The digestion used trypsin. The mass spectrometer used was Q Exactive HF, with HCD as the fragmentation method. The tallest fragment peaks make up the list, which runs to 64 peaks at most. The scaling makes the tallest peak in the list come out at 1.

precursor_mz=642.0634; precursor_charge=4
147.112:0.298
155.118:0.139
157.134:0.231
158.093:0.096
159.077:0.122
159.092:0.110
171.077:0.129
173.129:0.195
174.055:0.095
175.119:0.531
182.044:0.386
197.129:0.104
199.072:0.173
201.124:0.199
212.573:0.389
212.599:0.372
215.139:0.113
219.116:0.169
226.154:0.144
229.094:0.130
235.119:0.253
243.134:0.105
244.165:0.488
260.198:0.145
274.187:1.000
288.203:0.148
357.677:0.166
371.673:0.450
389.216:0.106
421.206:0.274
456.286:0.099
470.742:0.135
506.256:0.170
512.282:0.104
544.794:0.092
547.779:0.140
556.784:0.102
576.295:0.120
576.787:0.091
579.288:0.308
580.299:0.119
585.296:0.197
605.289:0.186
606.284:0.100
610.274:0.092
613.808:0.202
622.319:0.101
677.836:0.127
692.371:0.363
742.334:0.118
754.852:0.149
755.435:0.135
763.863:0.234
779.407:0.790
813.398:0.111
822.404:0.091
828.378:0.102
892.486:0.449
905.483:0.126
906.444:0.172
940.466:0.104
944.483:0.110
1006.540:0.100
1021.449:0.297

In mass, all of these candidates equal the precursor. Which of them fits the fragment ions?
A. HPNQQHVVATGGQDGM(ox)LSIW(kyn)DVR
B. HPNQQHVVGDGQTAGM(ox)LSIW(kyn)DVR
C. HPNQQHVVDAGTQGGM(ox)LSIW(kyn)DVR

A, sequence HPNQQHVVATGGQDGM(ox)LSIW(kyn)DVR.

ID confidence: strong, 90%
Fragment matches: {"y1": 175.119, "y2": 274.187, "y3": 389.216, "y4": 579.288, "y5": 692.371, "y6": 779.407, "y7": 892.486, "y10++": 606.284, "y15++": 813.398, "b2": 235.119, "b5": 605.289, "b6": 742.334, "b6++": 371.673, "b7++": 421.206, "b8": 940.466, "b8++": 470.742, "b9++": 506.256, "b10++": 556.784, "b11++": 585.296, "b12++": 613.808, "b13++": 677.836, "b15++": 763.863, "y1-NH3": 158.093, "b10-H2O++": 547.779, "b11-H2O++": 576.295, "b11-NH3++": 576.787, "b15-H2O++": 754.852, "b16-H2O++": 828.378, "TG internal": 159.077, "LS-CO internal": 173.129, "LS internal": 201.124, "Imm-W": 159.092}